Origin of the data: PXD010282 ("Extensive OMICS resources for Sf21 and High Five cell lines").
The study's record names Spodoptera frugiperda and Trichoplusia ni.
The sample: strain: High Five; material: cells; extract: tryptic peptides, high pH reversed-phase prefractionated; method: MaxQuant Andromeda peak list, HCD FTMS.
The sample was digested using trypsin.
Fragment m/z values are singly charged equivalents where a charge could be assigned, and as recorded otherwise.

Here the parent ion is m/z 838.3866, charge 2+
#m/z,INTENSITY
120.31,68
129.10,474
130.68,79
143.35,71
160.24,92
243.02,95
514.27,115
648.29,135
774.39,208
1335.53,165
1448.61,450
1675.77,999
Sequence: VKIDEEENAGGEEEK
Confidence in the match: 60%
Not ruled out: none of these (40%)
Peak identities:
129.10 → y1-H2O+
648.29 → y6+
1335.53 → y12+
1448.61 → y13+
1675.77 → precursor+